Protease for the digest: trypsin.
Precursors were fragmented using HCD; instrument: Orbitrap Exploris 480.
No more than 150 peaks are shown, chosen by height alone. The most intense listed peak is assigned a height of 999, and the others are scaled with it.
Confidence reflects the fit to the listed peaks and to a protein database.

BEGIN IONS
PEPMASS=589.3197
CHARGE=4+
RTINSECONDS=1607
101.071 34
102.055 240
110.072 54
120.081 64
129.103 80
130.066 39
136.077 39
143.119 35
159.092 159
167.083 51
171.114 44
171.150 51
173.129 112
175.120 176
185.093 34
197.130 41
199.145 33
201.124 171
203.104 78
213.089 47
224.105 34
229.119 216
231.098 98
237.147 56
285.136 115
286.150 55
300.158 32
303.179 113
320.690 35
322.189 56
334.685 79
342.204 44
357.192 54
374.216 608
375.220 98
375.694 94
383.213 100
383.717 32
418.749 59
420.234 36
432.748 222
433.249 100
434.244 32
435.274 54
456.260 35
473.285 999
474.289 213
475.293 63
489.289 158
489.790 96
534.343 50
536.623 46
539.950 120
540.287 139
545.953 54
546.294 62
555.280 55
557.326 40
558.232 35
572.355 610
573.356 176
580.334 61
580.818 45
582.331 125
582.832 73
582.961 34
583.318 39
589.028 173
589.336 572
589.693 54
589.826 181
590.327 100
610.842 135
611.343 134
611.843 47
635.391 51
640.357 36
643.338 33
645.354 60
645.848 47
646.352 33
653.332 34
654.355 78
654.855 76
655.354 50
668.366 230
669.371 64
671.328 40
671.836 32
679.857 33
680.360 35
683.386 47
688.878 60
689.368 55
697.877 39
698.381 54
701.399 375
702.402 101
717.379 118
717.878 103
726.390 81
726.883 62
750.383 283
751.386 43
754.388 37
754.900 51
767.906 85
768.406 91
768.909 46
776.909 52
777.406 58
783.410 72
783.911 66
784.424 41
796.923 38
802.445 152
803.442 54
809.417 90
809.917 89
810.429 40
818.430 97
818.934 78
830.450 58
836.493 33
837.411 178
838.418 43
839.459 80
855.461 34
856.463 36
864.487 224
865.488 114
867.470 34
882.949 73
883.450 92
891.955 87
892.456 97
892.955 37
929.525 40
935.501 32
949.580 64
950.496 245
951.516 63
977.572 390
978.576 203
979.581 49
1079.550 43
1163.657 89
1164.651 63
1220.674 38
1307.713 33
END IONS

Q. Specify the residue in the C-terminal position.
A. Arginine (R)

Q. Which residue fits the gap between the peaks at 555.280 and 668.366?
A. The spacing of 113.086 matches leucine or isoleucine (L/I), whose residue mass is 113.084.

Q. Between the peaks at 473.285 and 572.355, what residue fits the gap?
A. A gap of 99.070 fits valine (V), residue mass 99.068.

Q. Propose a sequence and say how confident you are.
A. FHNRIPVIWGSSGTTEVVAQR 0.99

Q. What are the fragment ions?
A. y1 = 175.120, y2 = 303.179, y3 = 374.216, y4 = 473.285, y4^2 = 237.147, y5 = 572.355, y6 = 701.399, y7 = 802.445, b2 = 285.136, b4 = 555.280, b5 = 668.366, b5^2 = 334.685, b6^2 = 383.213, b7 = 864.487, b7^2 = 432.748, b8 = 977.572, b8^2 = 489.289, b9 = 1163.657, b9^2 = 582.331, b10 = 1220.674, b10^2 = 610.842, b11 = 1307.713, b11^2 = 654.355, b12^2 = 697.877, b13^2 = 726.390, b14^2 = 776.909, b16^2 = 891.955, y2-NH3 = 286.150, y3-NH3 = 357.192, y4-NH3 = 456.260, y6-H2O = 683.386, b11-H2O^2 = 645.354, b11-NH3^2 = 645.848, b13-H2O^2 = 717.379, b14-H2O^2 = 767.906, b15-H2O^2 = 818.430, b16-H2O^2 = 882.949, a7 = 836.493, a8 = 949.580, int VA-CO = 143.119, int VA = 171.114, int VV-CO = 171.150, int TT-H2O = 185.093, int PV = 197.130, int VV = 199.145, int EV-CO = 201.124, int TT = 203.104, int TE-H2O = 213.089, int EV = 229.119, int TE = 231.098, immonium Q = 101.071, immonium E = 102.055, immonium H = 110.072, immonium F = 120.081, immonium W = 159.092, y3 13C = 375.220, b6^2 13C = 383.717, b7^2 13C = 433.249, y4 13C = 474.289, y4 13C2 = 475.293, b8^2 13C = 489.790, y5 13C = 573.356, b9^2 13C = 582.832, b10^2 13C = 611.343, b10^2 13C2 = 611.843, b11-NH3^2 13C = 646.352, b11^2 13C = 654.855, b11^2 13C2 = 655.354, b5 13C = 669.371, b12^2 13C = 698.381, y6 13C = 702.402, b13-H2O^2 13C = 717.878, b14-H2O^2 13C = 768.406, b14-H2O^2 13C2 = 768.909, b14^2 13C = 777.406, y7 13C = 803.442, b15-H2O^2 13C = 818.934, b7 13C = 865.488, b16-H2O^2 13C = 883.450, b16^2 13C = 892.456, b16^2 13C2 = 892.955, b8 13C = 978.576, b8 13C2 = 979.581, b9 13C = 1164.651

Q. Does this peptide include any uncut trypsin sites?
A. 1 skipped, after R4.

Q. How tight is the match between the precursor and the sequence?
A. Expected m/z 589.3146; deviation +8.7 ppm.

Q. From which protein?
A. Bifunctional phosphoglucose/phosphomannose isomerase (SAMN02745219_00584, A0A1M6C3N7, Desulfofundulus thermosubterraneus), residues 210 to 230.

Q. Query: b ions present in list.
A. b2, b4, b5, b6, b7, b8, b9, b10, b11, b12, b13, b14 and b16.